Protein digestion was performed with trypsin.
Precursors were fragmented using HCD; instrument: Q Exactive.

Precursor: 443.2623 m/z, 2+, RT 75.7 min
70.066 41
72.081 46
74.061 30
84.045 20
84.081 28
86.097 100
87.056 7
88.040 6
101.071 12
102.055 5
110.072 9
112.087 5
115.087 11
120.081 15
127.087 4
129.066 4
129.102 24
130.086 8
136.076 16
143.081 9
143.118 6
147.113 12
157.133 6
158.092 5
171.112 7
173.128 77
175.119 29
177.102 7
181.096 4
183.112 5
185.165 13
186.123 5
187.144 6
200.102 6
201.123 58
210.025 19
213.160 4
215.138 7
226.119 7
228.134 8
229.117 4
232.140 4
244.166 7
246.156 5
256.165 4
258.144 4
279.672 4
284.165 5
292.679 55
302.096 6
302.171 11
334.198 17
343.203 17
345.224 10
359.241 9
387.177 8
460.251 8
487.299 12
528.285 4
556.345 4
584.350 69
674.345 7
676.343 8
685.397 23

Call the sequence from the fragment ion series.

Neutral precursor mass: 884.510 Da, from m/z 443.2623 at charge 2+.

With water plus a proton (19.018) as the starting point, the y ladder from the C-terminus reads:
y1 175.119: +156.101 = R
y2 246.156: +71.037 = A
y3 359.241: +113.085 = L/I
y4 487.299: +128.058 = Q
y5 584.350: +97.051 = P
y6 685.397: +101.047 = T
Gap between the last y ion and the whole peptide (MH+): 200.12 = possibly L/I + S, or T + V

The b series is read from the N-terminus and starts from a proton (1.007):
b2 201.123: +200.116 = possibly L/I + S, or T + V
b3 302.171: +101.048 = T

The steps fix (200.116 Da)TPQLAR, where a mass stands for residues that they leave open. Leu and Ile weigh the same, so both are written L.

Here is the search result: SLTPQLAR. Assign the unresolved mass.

200.116 = SL (calculated 200.116)
Total: 884.508 Da calculated, 884.510 Da from the precursor.

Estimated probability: 0.99
Fragment assignments: 70.066: immonium P, 74.061: immonium T, 84.045: immonium Q-NH3, 86.097: immonium L/I, 101.071: immonium Q, 112.087: immonium R-NH3, 158.092: y1-NH3, 173.128: a2, 175.119: y1, 183.112: b2-H2O, 187.144: int. LT-CO, 201.123: b2, 215.138: int. LT, 226.119: int. PQ, 246.156: y2, 292.679: y5++, 302.171: b3, 334.198: y6-H2O++, 343.203: y6++, 359.241: y3, 487.299: y4, 584.350: y5, 685.397: y6